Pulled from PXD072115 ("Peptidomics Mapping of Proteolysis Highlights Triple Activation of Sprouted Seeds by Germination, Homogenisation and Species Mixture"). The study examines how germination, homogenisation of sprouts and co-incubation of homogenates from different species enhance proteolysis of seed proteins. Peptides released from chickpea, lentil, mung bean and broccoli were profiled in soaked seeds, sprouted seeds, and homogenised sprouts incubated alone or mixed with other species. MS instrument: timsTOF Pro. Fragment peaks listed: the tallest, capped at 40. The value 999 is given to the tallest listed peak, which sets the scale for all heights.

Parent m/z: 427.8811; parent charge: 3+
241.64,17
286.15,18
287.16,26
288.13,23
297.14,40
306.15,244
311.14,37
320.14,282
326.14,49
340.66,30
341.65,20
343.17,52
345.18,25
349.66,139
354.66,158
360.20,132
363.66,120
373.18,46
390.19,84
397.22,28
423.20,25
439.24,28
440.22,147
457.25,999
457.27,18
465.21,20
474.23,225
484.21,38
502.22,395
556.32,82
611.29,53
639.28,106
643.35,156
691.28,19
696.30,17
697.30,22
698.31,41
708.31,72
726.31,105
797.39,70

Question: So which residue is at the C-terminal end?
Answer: That is arginine (R).

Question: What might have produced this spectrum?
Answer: ERSEHSVPGQR
Probability correct: 99%
Lower-ranked matches: none

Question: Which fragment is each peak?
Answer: 457.25 y4 | 502.22 b4 | 320.14 b5++ | 474.23 a4 | 354.66 b6-H2O++ | 643.35 y6 | 440.22 y4-NH3 | 360.20 y3 | 363.66 b6++ | 639.28 b5 | 726.31 b6 | 556.32 y5 | 708.31 b6-H2O | 611.29 a5 | 343.17 y3-NH3 | 373.18 b3 | 698.31 a6 | 484.21 b4-H2O | 311.14 b5-H2O++ | 439.24 y4-H2O | 345.18 a3 | 286.15 b2

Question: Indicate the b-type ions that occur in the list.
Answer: b2, b3, b4, b5 and b6.

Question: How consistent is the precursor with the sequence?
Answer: With a calculated m/z of 427.8813, the error comes to -0.5 ppm.

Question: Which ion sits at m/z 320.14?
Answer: The ion b5++ gives the peak at m/z 320.14; it corresponds to the first 5 residues (ERSEH), charge 2+.

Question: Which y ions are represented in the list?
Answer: y3, y4, y5 and y6.